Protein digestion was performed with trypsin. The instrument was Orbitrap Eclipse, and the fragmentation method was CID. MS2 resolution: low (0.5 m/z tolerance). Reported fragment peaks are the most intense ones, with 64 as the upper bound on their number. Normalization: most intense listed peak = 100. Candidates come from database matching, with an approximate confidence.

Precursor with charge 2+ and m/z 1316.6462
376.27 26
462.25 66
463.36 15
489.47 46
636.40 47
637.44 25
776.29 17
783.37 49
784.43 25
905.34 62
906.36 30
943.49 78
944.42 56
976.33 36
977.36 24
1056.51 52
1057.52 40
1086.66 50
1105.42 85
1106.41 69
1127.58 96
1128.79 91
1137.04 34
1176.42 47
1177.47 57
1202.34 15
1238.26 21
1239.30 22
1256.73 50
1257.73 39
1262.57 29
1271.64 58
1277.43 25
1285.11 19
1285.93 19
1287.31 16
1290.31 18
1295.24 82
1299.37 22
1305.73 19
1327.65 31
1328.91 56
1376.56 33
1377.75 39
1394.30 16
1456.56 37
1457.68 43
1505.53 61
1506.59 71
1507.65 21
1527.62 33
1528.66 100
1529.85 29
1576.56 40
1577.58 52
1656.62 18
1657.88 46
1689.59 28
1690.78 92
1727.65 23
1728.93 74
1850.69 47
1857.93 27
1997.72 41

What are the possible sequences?
[TMT6plex]-MTPGC[Carbamidomethyl]EAEAEAEALC[Carbamidomethyl]FFIK[TMT6plex], 99%

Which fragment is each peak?
376.27 [y1], 489.47 [y2], 636.40 [y3], 783.37 [y4], 943.49 [y5], 1056.51 [y6], 1127.58 [y7], 1256.73 [y8], 1327.65 [y9], 1456.56 [y10], 1527.62 [y11], 1656.62 [y12], 1727.65 [y13], 1137.04 [y18 2+], 462.25 [b2], 776.29 [b5], 905.34 [b6], 976.33 [b7], 1105.42 [b8], 1176.42 [b9], 1376.56 [b11], 1505.53 [b12], 1576.56 [b13], 1689.59 [b14], 1277.43 [a10], 463.36 [b2 isotope], 637.44 [y3 isotope], 784.43 [y4 isotope], 906.36 [b6 isotope], 944.42 [y5 isotope], 977.36 [b7 isotope], 1057.52 [y6 isotope], 1106.41 [b8 isotope], 1257.73 [y8 isotope]

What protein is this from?
Fatty acid synthase (Fasn, P19096), residues 2348 to 2366.

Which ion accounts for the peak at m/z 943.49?
Peak at m/z 943.49, assigned y5: the last 5 residues (CFFIK), charge 1+.

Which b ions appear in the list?
b2, b5, b6, b7, b8, b9, b11, b12, b13 and b14.